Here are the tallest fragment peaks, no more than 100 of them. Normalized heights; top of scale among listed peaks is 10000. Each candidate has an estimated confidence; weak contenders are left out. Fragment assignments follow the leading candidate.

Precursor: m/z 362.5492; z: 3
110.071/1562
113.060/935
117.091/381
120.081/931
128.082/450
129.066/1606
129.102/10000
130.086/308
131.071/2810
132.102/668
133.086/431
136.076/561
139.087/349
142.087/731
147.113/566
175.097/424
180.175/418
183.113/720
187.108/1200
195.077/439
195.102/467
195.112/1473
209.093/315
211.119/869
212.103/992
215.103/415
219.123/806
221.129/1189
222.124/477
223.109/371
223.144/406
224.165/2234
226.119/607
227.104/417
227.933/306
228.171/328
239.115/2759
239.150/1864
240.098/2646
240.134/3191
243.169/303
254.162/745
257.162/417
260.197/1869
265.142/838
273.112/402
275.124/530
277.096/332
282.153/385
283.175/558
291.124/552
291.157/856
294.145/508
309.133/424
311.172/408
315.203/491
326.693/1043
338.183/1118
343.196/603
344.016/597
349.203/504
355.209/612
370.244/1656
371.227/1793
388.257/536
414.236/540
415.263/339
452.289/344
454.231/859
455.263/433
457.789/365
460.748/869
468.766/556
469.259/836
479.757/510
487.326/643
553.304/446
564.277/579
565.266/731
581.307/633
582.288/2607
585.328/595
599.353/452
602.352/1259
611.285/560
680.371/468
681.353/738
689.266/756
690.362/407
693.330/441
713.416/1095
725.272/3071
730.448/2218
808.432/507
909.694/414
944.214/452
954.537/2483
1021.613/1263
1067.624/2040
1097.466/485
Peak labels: 132.102 y1 +L, 260.197 y2 +K, 388.257 y3 +Q, 487.326 y4 +V, 602.352 y5 +D, 730.448 y6 +K, 415.263 y7 2+ +V, 954.537 b8, 243.169 y2-NH3, 370.244 y3-H2O, 371.227 y3-NH3, 585.328 y5-NH3, 713.416 y6-NH3, 239.115 b2-H2O, 240.098 b2-NH3, 338.183 b3-H2O, 581.307 b5-H2O, 582.288 b5-NH3, 291.157 b5-H2O 2+, 680.371 b6-H2O, 681.353 b6-NH3, 808.432 b7-H2O, 468.766 b8-H2O 2+, 469.259 b8-NH3 2+, 343.196 int VKD
Candidates:
1) QQVKDVQKL [very high]
Modifications: none
Precursor mass error: +1.6 ppm
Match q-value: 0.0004
Protein's organism: Homo sapiens
Residues the ladder does not order: none

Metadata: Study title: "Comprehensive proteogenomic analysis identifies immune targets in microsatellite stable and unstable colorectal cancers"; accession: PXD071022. Sampled organism(s): Homo sapiens. No protease was used to prepare these peptides. MS/MS acquired on Orbitrap Ascend.